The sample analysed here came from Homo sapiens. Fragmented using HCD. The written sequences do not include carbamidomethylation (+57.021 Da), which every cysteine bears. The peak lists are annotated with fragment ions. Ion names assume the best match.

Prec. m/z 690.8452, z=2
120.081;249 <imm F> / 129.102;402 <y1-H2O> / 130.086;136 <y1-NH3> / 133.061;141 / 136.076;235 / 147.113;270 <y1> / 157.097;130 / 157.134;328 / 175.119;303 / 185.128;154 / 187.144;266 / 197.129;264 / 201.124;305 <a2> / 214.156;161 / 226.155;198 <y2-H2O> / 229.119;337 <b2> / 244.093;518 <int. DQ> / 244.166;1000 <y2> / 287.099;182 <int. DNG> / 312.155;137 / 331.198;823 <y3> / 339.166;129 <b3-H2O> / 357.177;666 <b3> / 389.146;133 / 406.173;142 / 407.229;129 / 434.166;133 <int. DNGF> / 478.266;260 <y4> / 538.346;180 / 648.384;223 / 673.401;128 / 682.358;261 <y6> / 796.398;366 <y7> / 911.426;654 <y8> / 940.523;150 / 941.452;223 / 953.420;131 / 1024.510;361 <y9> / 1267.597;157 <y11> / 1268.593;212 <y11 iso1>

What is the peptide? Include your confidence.
IDQIDNGFFSPK, 99%

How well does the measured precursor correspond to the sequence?
Computed m/z 690.8433, giving +2.7 ppm error.

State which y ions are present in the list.
y1, y2, y3, y4, y6, y7, y8, y9 and y11.

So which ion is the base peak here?
That peak, m/z 244.166, is y2: the last 2 residues (PK), charge 1+.

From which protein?
Glycogen phosphorylase, liver form (PYGL, P06737), residues 743 to 754.